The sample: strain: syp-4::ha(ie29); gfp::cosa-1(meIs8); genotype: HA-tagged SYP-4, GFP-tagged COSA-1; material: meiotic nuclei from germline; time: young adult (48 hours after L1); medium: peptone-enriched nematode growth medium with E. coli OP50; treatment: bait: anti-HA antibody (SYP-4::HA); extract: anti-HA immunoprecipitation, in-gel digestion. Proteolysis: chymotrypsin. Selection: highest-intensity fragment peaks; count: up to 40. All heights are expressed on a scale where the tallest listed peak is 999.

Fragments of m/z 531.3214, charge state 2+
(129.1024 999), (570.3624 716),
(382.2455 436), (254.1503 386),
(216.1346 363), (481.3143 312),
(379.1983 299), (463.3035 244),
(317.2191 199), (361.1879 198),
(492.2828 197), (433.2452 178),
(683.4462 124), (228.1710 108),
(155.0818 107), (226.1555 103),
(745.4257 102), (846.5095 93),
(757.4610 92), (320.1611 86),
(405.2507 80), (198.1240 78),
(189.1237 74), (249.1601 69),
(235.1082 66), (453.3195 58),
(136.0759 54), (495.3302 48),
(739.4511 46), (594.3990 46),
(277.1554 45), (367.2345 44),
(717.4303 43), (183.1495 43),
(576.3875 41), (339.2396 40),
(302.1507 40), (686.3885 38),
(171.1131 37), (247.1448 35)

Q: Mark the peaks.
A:
ion	m/z
y(2)	189.1237
y(3)	317.2191
y(6)	570.3624
y(7)	683.4462
y(8)	846.5095
b(2)	216.1346
b(3)	379.1983
b(4)	492.2828
b(7)	745.4257
y(2)-18	171.1131
b(2)-18	198.1240
b(3)-18	361.1879
a(7)	717.4303
int. PGV	254.1503
int. LPGV	367.2345
int. PGVK	382.2455
int. KYL	405.2507
int. PGVKV	481.3143
immonium Y	136.0759

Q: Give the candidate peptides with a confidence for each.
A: SKYLPGVKVA (confident)

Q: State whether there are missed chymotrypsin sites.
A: The missed-cleavage count is 1, with no cut after Y3.

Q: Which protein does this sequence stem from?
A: Spliceosome RNA helicase DDX39B homolog (hel-1, Q18212), residues 133 to 142.